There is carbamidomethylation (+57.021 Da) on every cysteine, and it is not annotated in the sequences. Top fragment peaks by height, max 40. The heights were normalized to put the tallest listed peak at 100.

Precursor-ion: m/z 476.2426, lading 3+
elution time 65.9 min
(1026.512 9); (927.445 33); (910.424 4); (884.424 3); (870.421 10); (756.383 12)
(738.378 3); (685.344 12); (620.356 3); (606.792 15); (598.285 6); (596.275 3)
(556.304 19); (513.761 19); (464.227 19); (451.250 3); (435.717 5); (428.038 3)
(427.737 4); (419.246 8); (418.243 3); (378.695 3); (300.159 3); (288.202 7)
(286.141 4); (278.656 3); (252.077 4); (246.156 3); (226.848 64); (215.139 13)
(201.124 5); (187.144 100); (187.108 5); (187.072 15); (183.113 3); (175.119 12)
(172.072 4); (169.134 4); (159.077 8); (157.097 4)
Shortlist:
1) TLGEVGNAEHMLR (0.99)
Chemical formula: C59H99N19O20S; Error: +1.8 ppm; Intensity explained: 75%; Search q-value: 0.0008; Taxon: Escherichia coli; Observed mass: 1425.706 Da; Stretches of unproven order: T1-L2, G3-E4
Peak assignments: 157.097 = int. VG | 159.077 = int. GE-CO | 172.072 = int. GN | 175.119 = y1 | 187.072 = int. GE | 187.144 = a2 | 215.139 = b2 | 278.656 = y4(2+) | 286.141 = int. GEV | 288.202 = y2 | 378.695 = y6(2+) | 419.246 = y3 | 435.717 = y7(2+) | 464.227 = y8(2+) | 513.761 = y9(2+) | 556.304 = y4 | 598.285 = y11-NH3(2+) | 606.792 = y11(2+) | 685.344 = y5 | 738.378 = y6-H2O | 756.383 = y6 | 870.421 = y7 | 910.424 = y8-NH3 | 927.445 = y8 | 1026.512 = y9

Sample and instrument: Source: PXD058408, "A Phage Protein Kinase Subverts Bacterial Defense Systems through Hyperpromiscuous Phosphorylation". Source organism: Escherichia coli. Conditions of this sample: material: cells. The enzyme used for digestion was trypsin. Fragmentation was carried out by HCD.